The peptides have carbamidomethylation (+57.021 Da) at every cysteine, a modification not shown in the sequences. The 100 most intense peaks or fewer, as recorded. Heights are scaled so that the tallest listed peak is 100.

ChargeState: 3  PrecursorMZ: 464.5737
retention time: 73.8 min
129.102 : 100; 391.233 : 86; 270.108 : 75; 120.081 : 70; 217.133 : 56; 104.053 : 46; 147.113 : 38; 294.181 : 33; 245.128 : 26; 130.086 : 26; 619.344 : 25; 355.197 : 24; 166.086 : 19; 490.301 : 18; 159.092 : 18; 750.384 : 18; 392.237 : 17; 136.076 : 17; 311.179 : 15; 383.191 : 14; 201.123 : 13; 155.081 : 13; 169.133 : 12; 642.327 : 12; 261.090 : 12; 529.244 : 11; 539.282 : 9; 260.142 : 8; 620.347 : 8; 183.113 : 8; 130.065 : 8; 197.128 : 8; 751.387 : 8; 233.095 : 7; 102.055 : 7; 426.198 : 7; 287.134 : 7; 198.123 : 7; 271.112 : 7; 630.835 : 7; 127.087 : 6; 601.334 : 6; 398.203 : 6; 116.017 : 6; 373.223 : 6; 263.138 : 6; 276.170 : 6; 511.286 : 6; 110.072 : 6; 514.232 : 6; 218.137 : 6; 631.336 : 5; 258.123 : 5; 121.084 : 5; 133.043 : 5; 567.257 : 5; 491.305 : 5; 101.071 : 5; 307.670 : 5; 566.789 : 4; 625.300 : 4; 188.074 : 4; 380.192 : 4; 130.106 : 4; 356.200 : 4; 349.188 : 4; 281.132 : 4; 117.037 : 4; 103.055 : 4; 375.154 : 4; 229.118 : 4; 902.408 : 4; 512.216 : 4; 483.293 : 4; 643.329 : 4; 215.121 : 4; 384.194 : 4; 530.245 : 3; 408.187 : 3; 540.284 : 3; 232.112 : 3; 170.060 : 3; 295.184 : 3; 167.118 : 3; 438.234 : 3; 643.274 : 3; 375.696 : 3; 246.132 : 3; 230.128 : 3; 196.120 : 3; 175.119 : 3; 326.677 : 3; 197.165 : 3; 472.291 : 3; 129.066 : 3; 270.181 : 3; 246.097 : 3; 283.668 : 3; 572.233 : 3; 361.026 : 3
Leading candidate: MKPGDIMEVPFK
Certainty: high
Calculated mass: 1390.6989 Da; Matched intensity: 62%; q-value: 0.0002; Measured neutral mass: 1390.699 Da
Ion assignments: E immonium = 102.055, M immonium = 104.053, F immonium = 120.081, F immonium+i = 121.084, y1-H2O = 129.102, y1-NH3 = 130.086, y1-H2O+i = 130.106, y1 = 147.113, y3^2 = 196.120, b2 = 260.142, PGD internal = 270.108, PGD internal+i = 271.112, y2-H2O = 276.170, y2 = 294.181, y2+i = 295.184, y3-H2O = 373.223, y6^2 = 375.696, PGDI internal = 383.191, PGDI internal+i = 384.194, y3 = 391.233, y3+i = 392.237, KPGD internal = 398.203, y4-H2O = 472.291, y4 = 490.301, y4+i = 491.305, b5-NH3 = 512.216, PGDIM internal = 514.232, b5 = 529.244, b5+i = 530.245, y10^2 = 566.789, y5-H2O = 601.334, y5 = 619.344, y5+i = 620.347, b6-NH3 = 625.300, y11^2 = 630.835, y11^2+i = 631.336, b6 = 642.327, PGDIME internal = 643.274, b6+i = 643.329, y6 = 750.384, y6+i = 751.387, b8 = 902.408

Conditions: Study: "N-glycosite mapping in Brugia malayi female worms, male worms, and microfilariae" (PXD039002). Biological source: Brugia malayi. Sample conditions: material: microfilariae; time: microfilariae; treatment: PNGase F deglycosylation in 18O water; extract: total tryptic peptides (no enrichment). Proteins were cut into peptides with trypsin. Instrument and fragmentation method: Q Exactive, HCD.